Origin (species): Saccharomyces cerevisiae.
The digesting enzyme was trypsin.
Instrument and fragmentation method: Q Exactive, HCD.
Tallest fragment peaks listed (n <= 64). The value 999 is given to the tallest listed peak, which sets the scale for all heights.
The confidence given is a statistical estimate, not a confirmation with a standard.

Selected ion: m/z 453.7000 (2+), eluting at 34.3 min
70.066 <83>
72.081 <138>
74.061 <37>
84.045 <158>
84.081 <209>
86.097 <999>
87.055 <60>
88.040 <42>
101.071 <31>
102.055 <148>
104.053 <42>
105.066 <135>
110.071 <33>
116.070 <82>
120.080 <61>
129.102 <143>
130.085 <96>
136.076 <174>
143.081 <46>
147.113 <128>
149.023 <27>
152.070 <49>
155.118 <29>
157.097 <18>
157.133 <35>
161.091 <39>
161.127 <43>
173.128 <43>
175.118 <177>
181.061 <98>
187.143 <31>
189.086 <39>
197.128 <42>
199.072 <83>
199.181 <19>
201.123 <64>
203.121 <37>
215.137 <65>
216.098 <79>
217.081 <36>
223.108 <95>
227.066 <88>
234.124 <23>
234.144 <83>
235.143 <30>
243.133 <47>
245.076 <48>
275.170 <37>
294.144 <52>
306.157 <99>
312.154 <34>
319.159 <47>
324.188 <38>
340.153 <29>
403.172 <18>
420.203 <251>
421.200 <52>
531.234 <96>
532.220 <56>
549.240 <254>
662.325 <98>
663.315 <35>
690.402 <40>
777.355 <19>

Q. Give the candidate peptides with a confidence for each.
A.
1. EDLENMR, 0.99

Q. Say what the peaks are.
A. immonium E-H2O = 84.045, immonium L/I = 86.097, immonium N = 87.055, immonium D = 88.040, a1 = 102.055, immonium M = 104.053, y1 = 175.118, internal LE-CO = 215.137, a2 = 217.081, b2-H2O = 227.066, internal LE = 243.133, b2 = 245.076, y2 = 306.157, y3-NH3 = 403.172, y3 = 420.203, y4-H2O = 531.234, y4-NH3 = 532.220, y4 = 549.240, y5 = 662.325, y6 = 777.355

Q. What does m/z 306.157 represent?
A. m/z 306.157 is assigned as y2, that is, the last 2 residues (MR), charge 1+.

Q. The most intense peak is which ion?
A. m/z 86.097 = immonium L/I; the immonium ion of leucine or isoleucine.